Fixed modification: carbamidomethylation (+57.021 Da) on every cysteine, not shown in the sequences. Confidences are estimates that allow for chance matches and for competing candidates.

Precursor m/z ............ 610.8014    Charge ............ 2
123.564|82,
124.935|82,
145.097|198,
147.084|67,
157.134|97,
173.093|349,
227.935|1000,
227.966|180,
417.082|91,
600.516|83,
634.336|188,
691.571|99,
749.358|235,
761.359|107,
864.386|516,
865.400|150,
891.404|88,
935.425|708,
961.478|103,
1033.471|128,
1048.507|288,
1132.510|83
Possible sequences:
1. TALADDFNTPR	confident
PTMs: none | Calculated monoisotopic mass: 1219.5833 Da | Explained intensity: 50% | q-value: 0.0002 | Residues the ladder does not order: T1-A2, F7-R11
Interpreted peaks:
634.336 → y5
749.358 → y6 +D
864.386 → y7 +D
935.425 → y8 +A
1048.507 → y9 +L
173.093 → b2 +TA
145.097 → a2

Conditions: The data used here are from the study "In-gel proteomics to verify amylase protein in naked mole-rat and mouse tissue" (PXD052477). Organisms in this study: Mus musculus and Heterocephalus glaber. The sample: extract: in-gel tryptic digest. The digesting enzyme was trypsin. MS/MS on Orbitrap Exploris 480, fragmentation by HCD.